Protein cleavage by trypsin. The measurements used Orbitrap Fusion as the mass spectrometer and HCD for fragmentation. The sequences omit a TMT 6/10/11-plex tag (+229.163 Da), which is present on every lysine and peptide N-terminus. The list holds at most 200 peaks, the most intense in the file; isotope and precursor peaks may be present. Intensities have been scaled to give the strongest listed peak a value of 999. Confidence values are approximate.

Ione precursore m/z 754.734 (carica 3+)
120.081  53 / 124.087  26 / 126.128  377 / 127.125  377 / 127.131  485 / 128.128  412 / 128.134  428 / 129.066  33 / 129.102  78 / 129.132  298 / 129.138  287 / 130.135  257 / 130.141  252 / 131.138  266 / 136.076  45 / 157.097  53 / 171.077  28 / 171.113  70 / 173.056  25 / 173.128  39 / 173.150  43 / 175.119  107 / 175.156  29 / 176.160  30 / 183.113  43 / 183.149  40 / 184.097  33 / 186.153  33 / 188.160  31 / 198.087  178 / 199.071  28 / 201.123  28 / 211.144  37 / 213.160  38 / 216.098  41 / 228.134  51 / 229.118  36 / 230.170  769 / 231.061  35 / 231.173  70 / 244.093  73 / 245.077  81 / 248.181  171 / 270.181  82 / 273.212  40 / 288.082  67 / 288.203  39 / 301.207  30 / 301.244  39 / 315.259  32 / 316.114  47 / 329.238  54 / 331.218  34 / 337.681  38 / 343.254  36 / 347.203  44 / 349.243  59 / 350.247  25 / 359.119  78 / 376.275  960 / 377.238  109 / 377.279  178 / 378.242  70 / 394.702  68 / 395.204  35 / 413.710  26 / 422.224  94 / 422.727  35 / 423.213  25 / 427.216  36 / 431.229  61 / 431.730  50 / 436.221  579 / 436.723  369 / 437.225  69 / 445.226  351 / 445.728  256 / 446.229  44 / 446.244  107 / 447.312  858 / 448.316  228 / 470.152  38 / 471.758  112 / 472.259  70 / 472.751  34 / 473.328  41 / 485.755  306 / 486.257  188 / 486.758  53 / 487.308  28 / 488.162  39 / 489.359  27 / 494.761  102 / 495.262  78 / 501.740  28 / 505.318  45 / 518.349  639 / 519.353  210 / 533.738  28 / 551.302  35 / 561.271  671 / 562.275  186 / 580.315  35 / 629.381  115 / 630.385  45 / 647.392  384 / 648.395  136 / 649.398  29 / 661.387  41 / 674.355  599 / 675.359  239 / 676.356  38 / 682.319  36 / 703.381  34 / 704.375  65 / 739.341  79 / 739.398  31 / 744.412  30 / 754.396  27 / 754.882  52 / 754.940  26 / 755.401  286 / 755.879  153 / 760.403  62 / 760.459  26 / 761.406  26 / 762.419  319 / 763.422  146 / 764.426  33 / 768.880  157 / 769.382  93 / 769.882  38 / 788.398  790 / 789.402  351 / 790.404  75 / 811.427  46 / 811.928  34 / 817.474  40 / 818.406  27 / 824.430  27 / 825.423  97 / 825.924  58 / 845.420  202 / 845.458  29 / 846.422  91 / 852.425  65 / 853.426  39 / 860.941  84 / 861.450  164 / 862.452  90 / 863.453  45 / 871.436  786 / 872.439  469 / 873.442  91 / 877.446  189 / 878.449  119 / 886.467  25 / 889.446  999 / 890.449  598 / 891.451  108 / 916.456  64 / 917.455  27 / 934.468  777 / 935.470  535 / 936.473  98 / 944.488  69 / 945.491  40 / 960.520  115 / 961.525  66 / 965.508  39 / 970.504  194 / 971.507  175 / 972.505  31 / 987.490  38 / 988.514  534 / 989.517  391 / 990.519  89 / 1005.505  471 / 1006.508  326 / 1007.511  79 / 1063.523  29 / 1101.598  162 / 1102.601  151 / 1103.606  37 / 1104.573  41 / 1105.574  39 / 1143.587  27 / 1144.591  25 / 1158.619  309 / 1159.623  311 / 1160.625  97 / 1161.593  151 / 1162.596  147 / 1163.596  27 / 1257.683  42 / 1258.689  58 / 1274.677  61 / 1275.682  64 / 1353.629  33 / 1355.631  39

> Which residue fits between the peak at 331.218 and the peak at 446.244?
Difference 115.026, in line with aspartate (D) (residue mass 115.027).

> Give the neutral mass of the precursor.
Neutral mass: 2261.180 Da; formula: (m/z − 1.00728) × 3.

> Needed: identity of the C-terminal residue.
Lysine (K).

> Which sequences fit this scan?
TDDLNTVLGVAGDDEAAK (prob. 99%)

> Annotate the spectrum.
reporter	126.128
reporter	127.125
reporter	127.131
reporter	128.128
reporter	128.134
internal AG	129.066
internal GV-CO	129.102
reporter	129.132
reporter	129.138
reporter	130.135
reporter	130.141
reporter	131.138
internal GV	157.097
internal LG	171.113
internal GD	173.056
internal TV-CO	173.128
internal TV-H2O	183.113
internal NT-H2O	198.087
internal TV	201.123
internal VL	213.160
internal NT	216.098
internal LN	228.134
internal DL	229.118
tag ion	230.170
internal DD	231.061
tag ion isotope	231.173
internal AGD	244.093
internal DE	245.077
internal VLG	270.181
internal GDD	288.082
internal DEA	316.114
b1+	331.218
internal AGDD	359.119
y1+	376.275
y1+ isotope	377.279
b2+	446.244
y2+	447.312
y2+ isotope	448.316
y3+	518.349
y3+ isotope	519.353
b3+	561.271
b3+ isotope	562.275
y4-H2O+	629.381
y4-H2O+ isotope	630.385
y4+	647.392
y4+ isotope	648.395
y4+ 2nd isotope	649.398
b4+	674.355
b4+ isotope	675.359
b4+ 2nd isotope	676.356
y5-H2O+	744.412
a5+	760.403
a5+ isotope	761.406
y5+	762.419
y5+ isotope	763.422
y5+ 2nd isotope	764.426
b5+	788.398
b5+ isotope	789.402
b5+ 2nd isotope	790.404
a6+	861.450
a6+ isotope	862.452
a6+ 2nd isotope	863.453
b6-H2O+	871.436
b6-H2O+ isotope	872.439
b6-H2O+ 2nd isotope	873.442
y6+	877.446
y6+ isotope	878.449
b6+	889.446
b6+ isotope	890.449
b6+ 2nd isotope	891.451
y7-H2O+	916.456
y7-H2O+ isotope	917.455
y7+	934.468
y7+ isotope	935.470
y7+ 2nd isotope	936.473
a7+	960.520
a7+ isotope	961.525
b7-H2O+	970.504
b7-H2O+ isotope	971.507
b7-H2O+ 2nd isotope	972.505
y8-H2O+	987.490
b7+	988.514
b7+ isotope	989.517
b7+ 2nd isotope	990.519
y8+	1005.505
y8+ isotope	1006.508
y8+ 2nd isotope	1007.511
b8+	1101.598
b8+ isotope	1102.601
b8+ 2nd isotope	1103.606
y9+	1104.573
y9+ isotope	1105.574
y10-H2O+	1143.587
y10-H2O+ isotope	1144.591
b9+	1158.619
b9+ isotope	1159.623
b9+ 2nd isotope	1160.625
y10+	1161.593
y10+ isotope	1162.596
y10+ 2nd isotope	1163.596
b10+	1257.683
b10+ isotope	1258.689
y11+	1274.677
y11+ isotope	1275.682

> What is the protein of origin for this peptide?
GH07286p (Dmel\CG13850, Q9VD14), residues 178 to 195.